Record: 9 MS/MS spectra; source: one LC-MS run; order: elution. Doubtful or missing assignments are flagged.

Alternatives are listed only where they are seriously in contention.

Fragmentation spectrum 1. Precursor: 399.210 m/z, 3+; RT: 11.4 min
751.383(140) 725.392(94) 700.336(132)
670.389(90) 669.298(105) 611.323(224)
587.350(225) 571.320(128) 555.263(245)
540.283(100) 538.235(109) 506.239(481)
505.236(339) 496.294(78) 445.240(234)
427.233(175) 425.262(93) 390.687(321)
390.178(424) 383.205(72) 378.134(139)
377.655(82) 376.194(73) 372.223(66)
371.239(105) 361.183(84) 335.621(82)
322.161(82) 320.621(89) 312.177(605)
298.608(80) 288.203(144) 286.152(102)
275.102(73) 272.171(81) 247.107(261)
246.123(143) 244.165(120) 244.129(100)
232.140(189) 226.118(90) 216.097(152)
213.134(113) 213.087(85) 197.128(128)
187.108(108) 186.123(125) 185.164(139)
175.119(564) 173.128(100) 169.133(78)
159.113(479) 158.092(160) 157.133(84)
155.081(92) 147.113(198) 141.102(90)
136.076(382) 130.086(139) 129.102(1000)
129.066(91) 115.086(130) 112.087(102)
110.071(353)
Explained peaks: 175.119 [y1]; 312.177 [y2]; 555.263 [y4]; 751.383 [y6]; 376.194 [y6²⁺]; 445.240 [b4]; 158.092 [y1-NH3]; 538.235 [y4-NH3]; 427.233 [b4-H2O]; 110.071 [imm H]; 112.087 [imm R-NH3]
Call: KSQTPVQDHR
Probability correct: 70%
Next best: something unlisted 30%

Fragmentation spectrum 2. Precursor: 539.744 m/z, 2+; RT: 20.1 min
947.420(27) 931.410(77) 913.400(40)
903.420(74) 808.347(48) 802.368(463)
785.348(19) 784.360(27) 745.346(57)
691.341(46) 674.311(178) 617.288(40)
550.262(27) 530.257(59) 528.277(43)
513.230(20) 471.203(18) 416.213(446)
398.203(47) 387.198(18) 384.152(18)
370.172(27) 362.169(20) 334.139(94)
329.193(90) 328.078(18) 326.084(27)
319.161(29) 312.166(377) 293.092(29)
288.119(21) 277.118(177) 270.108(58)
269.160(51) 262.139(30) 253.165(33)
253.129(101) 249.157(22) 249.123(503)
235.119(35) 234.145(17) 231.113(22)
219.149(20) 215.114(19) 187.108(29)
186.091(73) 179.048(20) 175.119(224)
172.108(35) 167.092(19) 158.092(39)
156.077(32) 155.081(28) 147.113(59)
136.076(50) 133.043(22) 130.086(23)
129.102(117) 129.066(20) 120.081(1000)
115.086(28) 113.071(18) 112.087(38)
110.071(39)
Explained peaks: 147.113 [y1]; 262.139 [y2]; 319.161 [y3]; 416.213 [y4]; 530.257 [y5]; 617.288 [y6]; 674.311 [y7]; 745.346 [y8]; 802.368 [y9]; 931.410 [y10]; 277.118 [b2]; 334.139 [b3]; 129.102 [y1-H2O]; 130.086 [y1-NH3]; 398.203 [y4-H2O]; 513.230 [y5-NH3]; 784.360 [y9-H2O]; 785.348 [y9-NH3]; 913.400 [y10-H2O]; 249.123 [a2]; 129.066 [GA internal]; 155.081 [PG internal]; 270.108 [PGD internal]; 384.152 [NPGD internal]; 120.081 [imm F]
Call: FEGAGSNPGDK
Probability correct: 99%
Modifications: none
Chemical formula: C45H67N13O18
Share of listed intensity explained: 66%
Bonds covered: 10 of 10

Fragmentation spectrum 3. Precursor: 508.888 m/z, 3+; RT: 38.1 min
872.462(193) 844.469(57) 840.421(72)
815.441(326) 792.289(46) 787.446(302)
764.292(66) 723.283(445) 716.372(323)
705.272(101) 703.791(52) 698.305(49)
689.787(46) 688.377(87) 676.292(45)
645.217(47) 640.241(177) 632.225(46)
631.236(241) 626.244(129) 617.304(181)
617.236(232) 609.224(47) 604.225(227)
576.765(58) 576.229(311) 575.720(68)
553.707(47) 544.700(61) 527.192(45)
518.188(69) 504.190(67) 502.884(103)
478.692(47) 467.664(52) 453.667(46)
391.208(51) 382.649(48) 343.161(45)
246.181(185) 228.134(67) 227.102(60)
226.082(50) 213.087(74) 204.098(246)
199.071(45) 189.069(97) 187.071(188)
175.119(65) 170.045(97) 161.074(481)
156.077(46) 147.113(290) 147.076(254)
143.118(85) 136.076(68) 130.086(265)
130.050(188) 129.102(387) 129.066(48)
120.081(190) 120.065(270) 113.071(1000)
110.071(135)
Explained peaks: 147.113 [y1]; 246.181 [y2]; 576.765 [y11²⁺]; 698.305 [y13²⁺]; 129.102 [y1-H2O]; 130.086 [y1-NH3]; 723.283 [y6-NH3]; 689.787 [y13-NH3²⁺]; 226.082 [b2-H2O]; 626.244 [b6-NH3]; 502.884 [precursor-H2O³⁺]
Call: ENEAQAAAETPEVK with a calcium ion in place of two protons (+37.947 Da); the site is not settled
Probability correct: 40%
Next best: something unlisted 60%

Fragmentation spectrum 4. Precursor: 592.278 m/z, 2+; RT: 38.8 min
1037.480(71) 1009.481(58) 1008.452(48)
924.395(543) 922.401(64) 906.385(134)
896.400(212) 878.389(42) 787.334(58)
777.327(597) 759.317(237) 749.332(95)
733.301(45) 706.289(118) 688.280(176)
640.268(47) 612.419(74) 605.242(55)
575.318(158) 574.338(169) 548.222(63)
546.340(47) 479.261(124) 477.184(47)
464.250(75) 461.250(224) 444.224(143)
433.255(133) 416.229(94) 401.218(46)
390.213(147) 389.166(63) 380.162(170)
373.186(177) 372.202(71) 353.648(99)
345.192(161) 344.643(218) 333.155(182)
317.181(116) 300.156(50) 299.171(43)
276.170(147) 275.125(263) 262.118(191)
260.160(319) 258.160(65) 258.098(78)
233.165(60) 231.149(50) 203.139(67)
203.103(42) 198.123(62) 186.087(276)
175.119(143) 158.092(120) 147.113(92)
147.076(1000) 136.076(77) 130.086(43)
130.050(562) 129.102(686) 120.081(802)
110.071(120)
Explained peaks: 147.076 [y1]; 260.160 [y2]; 275.125 [b2]; 477.184 [b4]; 548.222 [b5]; 605.242 [b6]; 706.289 [b7]; 353.648 [b7²⁺]; 777.327 [b8]; 389.166 [b8²⁺]; 924.395 [b9]; 1037.480 [b10]; 130.050 [y1-NH3]; 688.280 [b7-H2O]; 344.643 [b7-H2O²⁺]; 759.317 [b8-H2O]; 380.162 [b8-H2O²⁺]; 906.385 [b9-H2O]; 749.332 [a8]; 896.400 [a9]; 1009.481 [a10]; 110.071 [imm H]; 120.081 [imm F]
Call: HHSDAGTAFIQ
Probability correct: 99%
Modifications: none
Chemical formula: C51H74N16O17
Share of listed intensity explained: 56%
Bonds covered: 8 of 10

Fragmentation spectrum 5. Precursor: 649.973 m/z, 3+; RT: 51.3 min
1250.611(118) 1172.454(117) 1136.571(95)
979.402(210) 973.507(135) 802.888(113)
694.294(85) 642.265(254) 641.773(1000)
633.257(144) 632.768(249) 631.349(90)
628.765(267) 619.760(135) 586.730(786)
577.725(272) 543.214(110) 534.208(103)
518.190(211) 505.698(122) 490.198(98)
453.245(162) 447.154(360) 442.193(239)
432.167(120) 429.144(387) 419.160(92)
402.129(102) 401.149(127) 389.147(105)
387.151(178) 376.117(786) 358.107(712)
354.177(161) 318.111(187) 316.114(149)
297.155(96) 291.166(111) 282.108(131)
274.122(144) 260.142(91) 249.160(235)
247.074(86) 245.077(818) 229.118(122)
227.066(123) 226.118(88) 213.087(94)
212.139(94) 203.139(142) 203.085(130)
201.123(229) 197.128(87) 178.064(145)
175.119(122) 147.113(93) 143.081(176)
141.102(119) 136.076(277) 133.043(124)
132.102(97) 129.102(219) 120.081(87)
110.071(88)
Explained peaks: 175.119 [y1]; 631.349 [y5]; 973.507 [y8]; 1136.571 [y9]; 1250.611 [y10]; 802.888 [y14²⁺]; 229.118 [b2]; 201.123 [a2]; 136.076 [imm Y]
Call: VEDPDAANYNDINDVKR
Probability correct: 90%
Modifications: none
Chemical formula: C81H126N24O32
Share of listed intensity explained: 10%
Bonds covered: 7 of 16

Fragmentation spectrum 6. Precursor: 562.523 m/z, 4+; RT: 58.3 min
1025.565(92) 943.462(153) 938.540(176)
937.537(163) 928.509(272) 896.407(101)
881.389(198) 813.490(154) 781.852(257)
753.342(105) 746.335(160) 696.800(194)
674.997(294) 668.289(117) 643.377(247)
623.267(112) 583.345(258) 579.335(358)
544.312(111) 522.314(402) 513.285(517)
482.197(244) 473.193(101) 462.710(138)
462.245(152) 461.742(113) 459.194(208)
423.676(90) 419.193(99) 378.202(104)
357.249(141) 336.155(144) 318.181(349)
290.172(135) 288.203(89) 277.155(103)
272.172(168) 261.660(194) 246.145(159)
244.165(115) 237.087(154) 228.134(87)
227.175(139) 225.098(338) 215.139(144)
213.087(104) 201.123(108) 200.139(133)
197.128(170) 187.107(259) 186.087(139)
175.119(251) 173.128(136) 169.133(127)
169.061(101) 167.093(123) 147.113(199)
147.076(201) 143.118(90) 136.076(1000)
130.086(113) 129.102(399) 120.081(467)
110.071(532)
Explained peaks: 175.119 [y1]; 288.203 [y2]; 522.314 [y4]; 261.660 [y4²⁺]; 674.997 [y16³⁺]; 225.098 [b2]; 623.267 [b10²⁺]; 696.800 [b11²⁺]; 746.335 [b12²⁺]; 781.852 [b13²⁺]; 318.181 [FVA internal]; 110.071 [imm H]; 120.081 [imm F]; 136.076 [imm Y]
Call: SHH[Carbamidomethyl]GEEERPEFVAYPHLR
Probability correct: 15%
Next best: SHHGEEE[Carbamidomethyl]RPEFVAYPHLR 15%; SHHGEEERPE[Carbamidomethyl]FVAYPHLR 15%; SHHGEE[Carbamidomethyl]ERPEFVAYPHLR 15%; something unlisted 40%
These differ only in where the modification sits.

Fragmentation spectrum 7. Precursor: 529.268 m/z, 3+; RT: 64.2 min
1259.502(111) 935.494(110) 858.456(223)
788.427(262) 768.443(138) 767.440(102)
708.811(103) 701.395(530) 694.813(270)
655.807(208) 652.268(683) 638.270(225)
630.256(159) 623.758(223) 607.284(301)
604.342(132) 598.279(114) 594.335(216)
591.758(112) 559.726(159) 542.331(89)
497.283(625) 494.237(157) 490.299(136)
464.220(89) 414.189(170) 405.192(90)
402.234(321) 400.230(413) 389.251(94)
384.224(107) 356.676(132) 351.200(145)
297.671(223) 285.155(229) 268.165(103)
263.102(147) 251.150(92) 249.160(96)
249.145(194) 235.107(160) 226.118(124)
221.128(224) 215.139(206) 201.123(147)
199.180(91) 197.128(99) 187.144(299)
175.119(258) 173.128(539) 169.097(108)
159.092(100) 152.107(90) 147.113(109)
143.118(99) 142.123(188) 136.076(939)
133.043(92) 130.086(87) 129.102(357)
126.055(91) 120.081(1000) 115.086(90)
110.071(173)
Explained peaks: 147.113 [y1]; 389.251 [y3]; 490.299 [y4]; 604.342 [y5]; 701.395 [y6]; 351.200 [y6²⁺]; 788.427 [y7]; 935.494 [y8]; 215.139 [b2]; 129.102 [y1-H2O]; 130.086 [y1-NH3]; 197.128 [b2-H2O]; 187.144 [a2]; 120.081 [imm F]
Call: LTFDSSFSPNTGK[Carbamidomethyl]K
Probability correct: 75%
Next best: something unlisted 25%

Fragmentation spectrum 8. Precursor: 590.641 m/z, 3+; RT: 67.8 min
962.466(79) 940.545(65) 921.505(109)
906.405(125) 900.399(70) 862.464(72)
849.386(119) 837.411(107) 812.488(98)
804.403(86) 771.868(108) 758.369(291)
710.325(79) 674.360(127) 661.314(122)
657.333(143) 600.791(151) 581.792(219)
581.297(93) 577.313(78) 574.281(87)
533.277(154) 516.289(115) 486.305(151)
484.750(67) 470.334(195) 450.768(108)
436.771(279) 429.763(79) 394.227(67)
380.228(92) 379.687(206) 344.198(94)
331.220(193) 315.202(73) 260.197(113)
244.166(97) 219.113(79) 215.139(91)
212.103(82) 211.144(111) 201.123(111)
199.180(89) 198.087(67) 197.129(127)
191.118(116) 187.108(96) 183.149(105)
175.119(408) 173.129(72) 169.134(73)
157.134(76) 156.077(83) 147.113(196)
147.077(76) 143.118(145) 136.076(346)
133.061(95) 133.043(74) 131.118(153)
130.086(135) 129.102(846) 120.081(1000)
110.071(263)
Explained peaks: 147.113 [y1]; 244.166 [y2]; 315.202 [y3]; 574.281 [y6]; 661.314 [y7]; 758.369 [y8]; 379.687 [y8²⁺]; 129.102 [y1-H2O]; 130.086 [y1-NH3]; 211.144 [b4-NH3²⁺]; 344.198 [PVF internal]; 120.081 [imm F]
Call: KIPVFPN[Deamidated]GSAPSSGDAPK
Probability correct: 75%
Next best: something unlisted 25%

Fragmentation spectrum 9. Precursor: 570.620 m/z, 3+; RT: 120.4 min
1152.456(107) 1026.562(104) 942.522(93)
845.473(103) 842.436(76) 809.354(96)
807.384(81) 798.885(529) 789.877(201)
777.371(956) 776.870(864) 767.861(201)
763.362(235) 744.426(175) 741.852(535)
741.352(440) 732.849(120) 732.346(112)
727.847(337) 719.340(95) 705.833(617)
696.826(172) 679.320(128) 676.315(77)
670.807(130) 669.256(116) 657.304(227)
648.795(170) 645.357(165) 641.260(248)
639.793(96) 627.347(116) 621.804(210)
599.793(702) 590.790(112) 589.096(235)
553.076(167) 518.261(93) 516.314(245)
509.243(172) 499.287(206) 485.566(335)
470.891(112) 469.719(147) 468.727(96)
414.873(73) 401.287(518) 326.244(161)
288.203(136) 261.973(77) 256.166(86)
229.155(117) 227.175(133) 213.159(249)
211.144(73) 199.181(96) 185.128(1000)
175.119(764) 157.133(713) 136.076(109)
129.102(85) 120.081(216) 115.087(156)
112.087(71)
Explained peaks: 175.119 [y1]; 288.203 [y2]; 401.287 [y3]; 516.314 [y4]; 645.357 [y5]; 744.426 [y6]; 845.473 [y7]; 942.522 [y8]; 679.320 [y11²⁺]; 727.847 [y12²⁺]; 485.566 [y12³⁺]; 763.362 [y13²⁺]; 509.243 [y13³⁺]; 798.885 [y14²⁺]; 185.128 [b2]; 256.166 [b3]; 669.256 [b6]; 499.287 [y4-NH3]; 627.347 [y5-H2O]; 670.807 [y11-NH3²⁺]; 789.877 [y14-H2O²⁺]; 157.133 [a2]; 641.260 [a6]; 199.181 [IL-CO internal]; 227.175 [IL internal]; 112.087 [imm R-NH3]; 136.076 [imm Y]
Call: IAAPDYVPTVEDILR plus a calcium ion in place of two protons (+37.947 Da), site not determined
Probability correct: 90%

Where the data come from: Organism: Bos taurus. Limited proteolysis coupled to mass spectrometry (LiP-MS) was used to map structural changes in the rod cyclic nucleotide-gated channel when it binds calmodulin, directly in native bovine rod outer segment membranes. Membrane suspensions were incubated with increasing amounts of calmodulin (0-3 ug) and briefly digested with proteinase K (LiP), or mock-treated with water as trypsin-only controls, in quadruplicates. Enzymatic digestion was performed using trypsin. MS/MS on Orbitrap Exploris 480, fragmentation by HCD.